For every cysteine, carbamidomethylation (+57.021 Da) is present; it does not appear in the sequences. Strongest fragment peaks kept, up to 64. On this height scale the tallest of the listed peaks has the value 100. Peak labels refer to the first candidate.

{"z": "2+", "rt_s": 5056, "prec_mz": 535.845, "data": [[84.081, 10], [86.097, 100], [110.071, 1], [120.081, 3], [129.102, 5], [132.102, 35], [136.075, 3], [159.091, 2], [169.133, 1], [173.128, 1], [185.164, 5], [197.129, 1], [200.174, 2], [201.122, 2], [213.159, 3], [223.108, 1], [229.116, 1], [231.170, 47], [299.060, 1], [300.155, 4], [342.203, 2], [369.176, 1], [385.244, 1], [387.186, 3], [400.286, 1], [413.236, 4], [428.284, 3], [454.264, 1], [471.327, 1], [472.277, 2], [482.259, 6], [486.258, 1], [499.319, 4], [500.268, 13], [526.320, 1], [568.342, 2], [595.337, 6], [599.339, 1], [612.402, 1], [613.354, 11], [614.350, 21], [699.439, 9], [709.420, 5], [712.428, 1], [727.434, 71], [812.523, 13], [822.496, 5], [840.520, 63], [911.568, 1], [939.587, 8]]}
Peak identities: immonium K-NH3 = 84.08 | immonium L/I = 86.10 | y1 = 132.10 | int SL-CO = 173.13 | a2 = 200.17 | int SL = 201.12 | y2-H2O = 213.16 | int DL = 229.12 | y2 = 231.17 | int LAD = 300.16 | int DLI = 342.20 | int SLAD = 387.19 | int LADL = 413.24 | b4 = 428.28 | a5 = 471.33 | b5 = 499.32 | b6 = 614.35 | a7 = 699.44 | b7-H2O = 709.42 | b7 = 727.43 | a8 = 812.52 | b8 = 840.52 | b9 = 939.59
Proposed sequence: KVSLADLIVL
Conf.: 99%
Mods: none
Monoisotopic mass: 1069.6747 Da
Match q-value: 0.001
Protein match: Catalase-peroxidase (katG, A0A8S8ZXI8)
Residues: 506-515
Organism: Sordaria macrospora
Precursor neutral mass: 1069.675 Da
Peptide ends: one end was not made by the enzyme

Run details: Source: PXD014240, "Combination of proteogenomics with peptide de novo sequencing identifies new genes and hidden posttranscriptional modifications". Source organism: Sordaria macrospora. Sample conditions: strain: R19027 (wild type); genotype: wild type; genome: PRJNA391581; material: mycelium; time: 7 days; medium: BMM liquid medium; method: trypsin digestion, pH 8. The peptides result from digestion with trypsin.